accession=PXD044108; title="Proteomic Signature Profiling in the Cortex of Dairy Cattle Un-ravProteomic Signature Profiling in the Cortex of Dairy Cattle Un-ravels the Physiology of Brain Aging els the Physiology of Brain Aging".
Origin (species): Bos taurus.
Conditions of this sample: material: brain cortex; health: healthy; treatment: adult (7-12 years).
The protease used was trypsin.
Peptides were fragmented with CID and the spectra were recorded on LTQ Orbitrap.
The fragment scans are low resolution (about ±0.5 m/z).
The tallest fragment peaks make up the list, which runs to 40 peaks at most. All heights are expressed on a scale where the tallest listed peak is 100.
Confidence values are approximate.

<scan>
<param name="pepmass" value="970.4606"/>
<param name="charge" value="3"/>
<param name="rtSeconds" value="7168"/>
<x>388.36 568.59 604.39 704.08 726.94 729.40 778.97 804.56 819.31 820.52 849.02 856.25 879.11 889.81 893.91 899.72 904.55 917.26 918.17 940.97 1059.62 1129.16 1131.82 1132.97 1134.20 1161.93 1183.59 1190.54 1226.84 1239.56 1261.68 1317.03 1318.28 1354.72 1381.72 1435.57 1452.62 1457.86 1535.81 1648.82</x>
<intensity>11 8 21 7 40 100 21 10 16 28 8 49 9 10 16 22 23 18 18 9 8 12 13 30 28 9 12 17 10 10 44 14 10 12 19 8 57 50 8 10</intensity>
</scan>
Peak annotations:
388.36: y3+
1190.54: y10+
1457.86: y13+
729.40: y13++
778.97: y14++
1239.56: b10+
1452.62: b12+
726.94: b12++
1648.82: b14+
1318.28: b23++
1261.68: y11+ or b22++
Proposed peptides:
1. LLNQEEGEYYNVPVADADNC(cam)NLLQK 90%
Molecular formula: C125H193N33O45S
Calculated monoisotopic mass: 2908.3549 Da
Error: +1.7 ppm
Intensity explained: 45%
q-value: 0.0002
Organism: Bos taurus
Measured neutral mass: 2908.360 Da
Stretches of unproven order: L1-Y10, P13-V14, D16-L22, Q24-K25